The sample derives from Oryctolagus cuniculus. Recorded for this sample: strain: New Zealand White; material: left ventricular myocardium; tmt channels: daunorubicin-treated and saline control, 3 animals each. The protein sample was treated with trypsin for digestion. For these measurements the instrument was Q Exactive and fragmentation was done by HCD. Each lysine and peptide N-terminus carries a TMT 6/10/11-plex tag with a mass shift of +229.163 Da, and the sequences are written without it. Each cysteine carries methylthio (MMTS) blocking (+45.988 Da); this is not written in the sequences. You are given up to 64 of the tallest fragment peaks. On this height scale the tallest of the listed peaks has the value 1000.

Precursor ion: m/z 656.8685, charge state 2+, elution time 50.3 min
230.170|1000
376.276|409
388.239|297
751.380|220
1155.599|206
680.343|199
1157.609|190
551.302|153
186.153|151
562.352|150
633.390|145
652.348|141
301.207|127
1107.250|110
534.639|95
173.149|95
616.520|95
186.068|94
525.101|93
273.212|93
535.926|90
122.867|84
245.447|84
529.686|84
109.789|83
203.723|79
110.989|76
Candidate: ASYEAWK (confidence 99%)
Mods: only the fixed ones
Calculated monoisotopic mass: 1311.7229 Da
Matched intensity: 63%
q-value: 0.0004
Protein match: Ubiquitin protein ligase E3 component n-recognin 4 (UBR4, G1SCY3)
Position in protein: 4063-4069
Species: Oryctolagus cuniculus
Order not shown by the fragments: none
Matched peaks: 230.170 = intact tag, 376.276 = y1, 388.239 = b2, 751.380 = b5, 680.343 = b4, 551.302 = b3, 562.352 = y2, 633.390 = y3, 652.348 = a4, 301.207 = b1, 273.212 = a1